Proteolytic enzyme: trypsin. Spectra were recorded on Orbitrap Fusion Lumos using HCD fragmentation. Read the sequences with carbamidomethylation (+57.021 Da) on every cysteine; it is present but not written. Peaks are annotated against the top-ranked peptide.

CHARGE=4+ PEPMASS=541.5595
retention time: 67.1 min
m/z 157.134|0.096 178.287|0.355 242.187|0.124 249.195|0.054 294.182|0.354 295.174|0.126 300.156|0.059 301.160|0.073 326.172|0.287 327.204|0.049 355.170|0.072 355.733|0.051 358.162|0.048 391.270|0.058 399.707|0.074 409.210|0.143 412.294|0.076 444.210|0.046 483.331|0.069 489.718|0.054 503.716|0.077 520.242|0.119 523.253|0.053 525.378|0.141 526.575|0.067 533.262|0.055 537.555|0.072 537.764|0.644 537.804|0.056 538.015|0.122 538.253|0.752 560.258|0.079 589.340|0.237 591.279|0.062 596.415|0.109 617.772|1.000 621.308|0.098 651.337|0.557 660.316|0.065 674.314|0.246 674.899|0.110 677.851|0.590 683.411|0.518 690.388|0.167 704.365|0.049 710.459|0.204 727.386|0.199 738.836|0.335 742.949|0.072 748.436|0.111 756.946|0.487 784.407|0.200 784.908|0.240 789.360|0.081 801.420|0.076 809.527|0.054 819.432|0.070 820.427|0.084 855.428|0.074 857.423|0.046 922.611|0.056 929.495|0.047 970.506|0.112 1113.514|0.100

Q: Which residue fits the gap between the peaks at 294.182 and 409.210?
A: The distance between the peaks is 115.028, which fits the residue mass of aspartate (D), 115.027.

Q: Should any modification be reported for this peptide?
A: No modification to report.

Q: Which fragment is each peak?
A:
* 294.182 = y2+ +FK
* 409.210 = y3+ +D
* 538.253 = y4+ +E
* 651.337 = y5+ +I
* 326.172 = y5++
* 399.707 = y6++ +F
* 855.428 = y7+ +G
* 1113.514 = y9+ +EE
* 621.308 = y10++ +K
* 677.851 = y11++ +L
* 727.386 = y12++ +V
* 784.407 = y13++ +N
* 242.187 = b2+ +LK
* 412.294 = b4+ +VA
* 525.378 = b5+ +I
* 596.415 = b6+ +A
* 710.459 = b7+ +N
* 355.733 = b7++
* 809.527 = b8+ +V
* 922.611 = b9+ +L
* 683.411 = b13++
* 756.946 = b14++ +F
* 520.242 = y4-H2O+
* 674.899 = b13-NH3++
* 748.436 = b14-NH3++
* 327.204 = internal NVL
* 358.162 = internal IED
* 444.210 = internal KEEG
* 784.908 = y13++ 13C

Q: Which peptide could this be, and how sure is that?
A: {"LKVAIANVLKEEGFIEDFK": "99%"}

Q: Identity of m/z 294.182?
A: m/z 294.182 is identified as y2+, representing the last 2 residues (FK), charge 1+.